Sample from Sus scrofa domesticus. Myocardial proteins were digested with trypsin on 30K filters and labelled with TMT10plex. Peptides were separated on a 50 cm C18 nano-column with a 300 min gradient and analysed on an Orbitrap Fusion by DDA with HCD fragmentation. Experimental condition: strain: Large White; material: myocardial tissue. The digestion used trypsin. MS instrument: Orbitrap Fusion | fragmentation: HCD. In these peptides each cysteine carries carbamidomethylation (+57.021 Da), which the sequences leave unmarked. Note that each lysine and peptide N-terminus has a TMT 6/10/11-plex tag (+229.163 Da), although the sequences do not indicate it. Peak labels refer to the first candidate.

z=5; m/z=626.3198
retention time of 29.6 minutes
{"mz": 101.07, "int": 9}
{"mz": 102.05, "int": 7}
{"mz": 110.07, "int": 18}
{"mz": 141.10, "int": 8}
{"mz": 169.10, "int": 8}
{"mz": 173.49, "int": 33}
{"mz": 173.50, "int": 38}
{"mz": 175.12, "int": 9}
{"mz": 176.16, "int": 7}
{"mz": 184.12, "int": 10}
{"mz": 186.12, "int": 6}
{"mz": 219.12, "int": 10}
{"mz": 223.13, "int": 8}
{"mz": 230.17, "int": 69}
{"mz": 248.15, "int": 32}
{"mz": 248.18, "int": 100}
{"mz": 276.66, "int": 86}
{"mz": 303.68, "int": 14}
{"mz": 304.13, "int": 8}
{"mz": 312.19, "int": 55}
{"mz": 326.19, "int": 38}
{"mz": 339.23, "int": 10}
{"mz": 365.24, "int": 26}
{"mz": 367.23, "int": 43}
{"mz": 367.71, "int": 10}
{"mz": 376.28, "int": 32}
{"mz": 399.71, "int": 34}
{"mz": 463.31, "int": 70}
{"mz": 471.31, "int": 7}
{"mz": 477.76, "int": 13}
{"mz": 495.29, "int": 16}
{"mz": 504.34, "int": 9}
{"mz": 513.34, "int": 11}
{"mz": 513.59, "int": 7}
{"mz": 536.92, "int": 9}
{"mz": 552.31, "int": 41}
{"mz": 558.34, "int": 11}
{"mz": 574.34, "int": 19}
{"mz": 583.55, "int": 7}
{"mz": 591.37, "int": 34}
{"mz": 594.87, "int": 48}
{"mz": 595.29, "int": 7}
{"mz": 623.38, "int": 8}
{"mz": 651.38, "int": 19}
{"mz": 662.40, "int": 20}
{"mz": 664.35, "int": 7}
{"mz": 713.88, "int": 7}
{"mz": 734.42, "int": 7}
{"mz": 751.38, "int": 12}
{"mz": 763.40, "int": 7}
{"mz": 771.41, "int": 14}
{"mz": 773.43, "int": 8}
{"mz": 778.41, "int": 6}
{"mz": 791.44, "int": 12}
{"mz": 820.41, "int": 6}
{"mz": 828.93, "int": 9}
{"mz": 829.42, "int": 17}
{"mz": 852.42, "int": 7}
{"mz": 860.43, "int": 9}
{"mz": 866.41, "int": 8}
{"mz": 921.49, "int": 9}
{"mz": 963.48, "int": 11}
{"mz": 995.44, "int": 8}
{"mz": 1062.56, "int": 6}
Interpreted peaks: 376.28 (y1) | 463.31 (y2) | 591.37 (y3) | 662.40 (y4) | 791.44 (y5) | 963.48 (y7) | 1062.56 (y8) | 367.23 (b1) | 184.12 (b1^2) | 495.29 (b2) | 248.15 (b2^2) | 552.31 (b3) | 276.66 (b3^2) | 651.38 (b4) | 326.19 (b4^2) | 399.71 (b5^2) | 477.76 (b7^2) | 574.34 (y3-NH3) | 773.43 (y5-H2O) | 734.42 (b5-CH4SO) | 339.23 (a1) | 623.38 (a4) | 304.13 (int. GVM[Oxidation]) | 101.07 (Q immonium) | 102.05 (E immonium) | 110.07 (H immonium) | 230.17 (cleaved tag)
Interpretation: HQGVM[Oxidation]VGMGQKDCYVGDEAQSK
Posterior probability: 99%
Also possible: none close
PTMs: oxidation on M5
Chemical formula: C123[13C]12H218N33[15N]3O42S3
Share of listed intensity explained: 54%
Neutral mass: 3126.563 Da